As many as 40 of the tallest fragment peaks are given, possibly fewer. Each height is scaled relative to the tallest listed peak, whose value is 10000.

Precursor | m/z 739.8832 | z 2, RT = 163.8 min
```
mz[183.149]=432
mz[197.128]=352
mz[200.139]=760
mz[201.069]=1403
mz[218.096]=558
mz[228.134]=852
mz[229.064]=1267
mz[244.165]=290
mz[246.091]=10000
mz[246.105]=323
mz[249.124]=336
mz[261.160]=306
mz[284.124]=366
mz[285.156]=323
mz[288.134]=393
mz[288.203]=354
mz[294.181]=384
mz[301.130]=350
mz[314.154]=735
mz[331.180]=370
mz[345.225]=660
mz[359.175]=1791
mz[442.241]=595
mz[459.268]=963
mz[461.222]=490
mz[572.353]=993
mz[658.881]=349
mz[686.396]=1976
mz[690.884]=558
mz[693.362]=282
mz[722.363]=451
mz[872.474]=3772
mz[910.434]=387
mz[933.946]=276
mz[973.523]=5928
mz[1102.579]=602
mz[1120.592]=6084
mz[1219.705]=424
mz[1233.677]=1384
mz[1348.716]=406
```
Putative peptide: MNIFTWNINGIR 0.99
Mods: none
Formula: C67H103N19O17S
Precursor error: +1.2 ppm
Intensity explained: 84%
Backbone bonds with an ion: 9 of 11
Protein match: AP (Apurinic or apyrimidinic) endonuclease, xth family (xth, Q8KAM0)
Location: 1-12
Protein's organism: Chlorobaculum tepidum
Peak assignments: 288.203 (y2) | 345.225 (y3) | 459.268 (y4) | 572.353 (y5) | 686.396 (y6) | 872.474 (y7) | 973.523 (y8) | 1120.592 (y9) | 1233.677 (y10) | 246.091 (b2) | 359.175 (b3) | 442.241 (y4-17) | 1102.579 (y9-18) | 229.064 (b2-17) | 218.096 (a2) | 331.180 (a3) | 200.139 (internal NI-28) | 228.134 (internal NI) | 249.124 (internal FT) | 261.160 (internal IF) | 285.156 (internal ING) | 288.134 (internal TW) | 301.130 (internal WN)

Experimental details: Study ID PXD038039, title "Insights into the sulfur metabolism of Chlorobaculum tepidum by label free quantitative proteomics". Species: Chlorobaculum tepidum TLS. The sample: material: whole cell lysate; time: 40 hours post incubation. Peptides were generated by digestion with trypsin. Acquired with HCD fragmentation.